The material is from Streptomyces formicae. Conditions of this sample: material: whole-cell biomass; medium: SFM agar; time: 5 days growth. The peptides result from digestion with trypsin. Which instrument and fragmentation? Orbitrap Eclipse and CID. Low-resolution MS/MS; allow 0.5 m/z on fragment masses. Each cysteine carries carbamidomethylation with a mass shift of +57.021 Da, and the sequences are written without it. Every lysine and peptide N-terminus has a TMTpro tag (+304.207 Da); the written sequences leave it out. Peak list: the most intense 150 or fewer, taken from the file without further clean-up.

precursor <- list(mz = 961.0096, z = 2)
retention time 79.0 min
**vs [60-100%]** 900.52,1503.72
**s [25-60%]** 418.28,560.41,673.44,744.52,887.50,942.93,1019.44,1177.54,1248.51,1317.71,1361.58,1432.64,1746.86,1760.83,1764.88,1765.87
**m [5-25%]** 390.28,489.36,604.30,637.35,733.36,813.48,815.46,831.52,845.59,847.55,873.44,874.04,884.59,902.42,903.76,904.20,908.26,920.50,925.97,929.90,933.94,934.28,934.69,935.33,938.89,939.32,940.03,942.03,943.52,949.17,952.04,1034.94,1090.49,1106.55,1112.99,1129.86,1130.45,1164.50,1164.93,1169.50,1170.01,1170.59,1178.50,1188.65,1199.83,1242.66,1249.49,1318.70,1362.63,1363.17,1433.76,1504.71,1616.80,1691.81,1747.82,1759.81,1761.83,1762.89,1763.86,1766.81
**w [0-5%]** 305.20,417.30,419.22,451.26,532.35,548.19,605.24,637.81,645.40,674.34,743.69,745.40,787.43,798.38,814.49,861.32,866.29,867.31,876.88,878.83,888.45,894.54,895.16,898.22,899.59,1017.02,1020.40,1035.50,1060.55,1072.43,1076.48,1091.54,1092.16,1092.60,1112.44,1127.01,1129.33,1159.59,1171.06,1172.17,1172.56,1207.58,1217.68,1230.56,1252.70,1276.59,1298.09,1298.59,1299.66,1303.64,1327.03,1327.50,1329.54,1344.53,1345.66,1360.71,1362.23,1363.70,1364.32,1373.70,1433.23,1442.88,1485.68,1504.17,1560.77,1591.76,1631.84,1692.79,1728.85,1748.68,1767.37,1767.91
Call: IAALASAGTQEWGADR
Posterior probability: 0.99
Mods: only the fixed ones | Elemental formula: C77[13C]7H134N22[15N]2O27 | Calculated monoisotopic mass: 1920.0026 Da | Error: +1.1 ppm | Bond coverage: 13 of 15 | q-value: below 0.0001 | From protein: D-hydantoinase (KY5_6703, A0A291QJ36) | Position in protein: 30-45 | Order taken from the database: G8-T9, W12-G13
Labelled peaks: y5 604.30 | y6 733.36 | y7 861.32 | y9 1019.44 | y10 1090.49 | y11 1177.54 | y12 1248.51 | y13 1361.58 | y14 1432.64 | y15 1503.72 | b2 489.36 | b3 560.41 | b4 673.44 | b5 744.52 | b6 831.52 | b7 902.42 | b9 1060.55 | b10 1188.65 | b11 1317.71 | b13 1560.77 | b14 1631.84 | b15 1746.86 | y10-18 1072.43 | y11-18 1159.59 | y12-18 1230.56 | b6-18 813.48 | b7-18 884.59 | b15-18 1728.85 | a1 390.28 | a3 532.35 | a4 645.40 | b1 or y4 418.28 | precursor-18(2+) 952.04 | y5 isotope 605.24 | b4 isotope 674.34 | b5 isotope 745.40 | y9 isotope 1020.40 | y10 isotope 1091.54 | y11 isotope 1178.50 | y12 isotope 1249.49 | b11 isotope 1318.70 | b15 isotope 1747.82